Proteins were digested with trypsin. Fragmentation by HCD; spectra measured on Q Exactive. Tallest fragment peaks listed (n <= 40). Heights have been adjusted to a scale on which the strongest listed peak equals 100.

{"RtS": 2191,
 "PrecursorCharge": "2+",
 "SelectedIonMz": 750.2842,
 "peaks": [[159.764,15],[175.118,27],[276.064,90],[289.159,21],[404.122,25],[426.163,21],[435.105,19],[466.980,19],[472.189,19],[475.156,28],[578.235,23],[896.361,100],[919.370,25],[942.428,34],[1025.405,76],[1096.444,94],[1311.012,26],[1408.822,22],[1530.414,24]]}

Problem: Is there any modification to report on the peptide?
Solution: Affirmative: carbamidomethylation on C2 and carbamidomethylation on C9.

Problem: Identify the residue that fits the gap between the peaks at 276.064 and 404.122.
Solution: The step is 128.058; glutamine (Q) has residue mass 128.059 and matches it.

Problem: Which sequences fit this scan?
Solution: DC[Carbamidomethyl]QAEFGNC[Carbamidomethyl]ENR
P(correct): 99%

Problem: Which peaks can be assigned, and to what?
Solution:
- y1, 175.118
- b2, 276.064
- y2, 289.159
- b3, 404.122
- b4, 475.156
- y4, 578.235
- y7, 896.361
- y8, 1025.405
- y9, 1096.444